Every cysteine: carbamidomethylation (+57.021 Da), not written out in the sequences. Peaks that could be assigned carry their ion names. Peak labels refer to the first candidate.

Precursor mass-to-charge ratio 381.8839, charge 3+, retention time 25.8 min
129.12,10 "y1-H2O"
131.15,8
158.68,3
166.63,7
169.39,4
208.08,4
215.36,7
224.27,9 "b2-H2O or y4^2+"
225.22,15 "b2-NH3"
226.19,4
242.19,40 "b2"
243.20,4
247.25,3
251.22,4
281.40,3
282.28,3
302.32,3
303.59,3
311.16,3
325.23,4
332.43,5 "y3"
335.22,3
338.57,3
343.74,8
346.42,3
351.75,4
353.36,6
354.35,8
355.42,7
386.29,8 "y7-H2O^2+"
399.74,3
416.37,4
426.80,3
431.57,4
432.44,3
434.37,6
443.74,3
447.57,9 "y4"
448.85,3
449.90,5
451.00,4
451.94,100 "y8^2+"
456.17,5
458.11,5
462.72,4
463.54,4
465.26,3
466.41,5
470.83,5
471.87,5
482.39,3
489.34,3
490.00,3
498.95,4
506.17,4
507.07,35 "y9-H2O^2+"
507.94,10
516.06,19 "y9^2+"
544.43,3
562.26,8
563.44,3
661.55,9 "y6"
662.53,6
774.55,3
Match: LQIQVDDKGK - firm, 99%
Formula: C49H86N14O17; Matched intensity: 53%; Cleavages seen: 5 of 9; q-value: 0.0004; Protein match: Iron-sulfur cluster assembly enzyme ISCU (ISCU, A0A8D1S4H6); Residues: 104-113; Residues the ladder does not order: I3-Q4, V5-D6, K8-K10

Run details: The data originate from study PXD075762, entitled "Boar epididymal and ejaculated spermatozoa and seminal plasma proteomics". Organism(s): Sus scrofa domesticus. The sample: strain: Pietrain; material: epididymal spermatozoa; health: mature fertile; fraction: gel band 17; extract: SDS extraction, SDS-PAGE in-gel tryptic digest. Proteolysis: trypsin. Instrument = LTQ Orbitrap Velos; fragmentation = CID. The fragment scans are low resolution (about ±0.5 m/z).